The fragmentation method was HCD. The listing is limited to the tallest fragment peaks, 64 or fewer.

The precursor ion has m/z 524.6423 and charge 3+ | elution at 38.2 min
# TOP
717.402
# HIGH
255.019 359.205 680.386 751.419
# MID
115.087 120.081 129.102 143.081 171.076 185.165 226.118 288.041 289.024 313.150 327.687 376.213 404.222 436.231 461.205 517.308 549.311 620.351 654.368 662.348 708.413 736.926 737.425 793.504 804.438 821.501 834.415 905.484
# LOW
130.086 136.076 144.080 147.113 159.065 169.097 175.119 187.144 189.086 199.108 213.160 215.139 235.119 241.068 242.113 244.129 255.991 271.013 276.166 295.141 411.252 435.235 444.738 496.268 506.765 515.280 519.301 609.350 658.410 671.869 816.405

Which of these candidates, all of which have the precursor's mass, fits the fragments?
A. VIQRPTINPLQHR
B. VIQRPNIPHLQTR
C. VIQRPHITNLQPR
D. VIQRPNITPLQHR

Answer: B, VIQRPNIPHLQTR.

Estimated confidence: 0.99
Annotated peaks: {"y1": 175.119, "a2": 185.165, "b2": 213.160, "y2": 276.166, "y5++": 327.687, "y6++": 376.213, "y3": 404.222, "b7++": 411.252, "y4": 517.308, "b9-H2O++": 519.301, "y5": 654.368, "y11-NH3++": 671.869, "y11++": 680.386, "b6": 708.413, "y12++": 736.926, "y12++ isotope": 737.425, "y6": 751.419, "a7": 793.504, "b7": 821.501}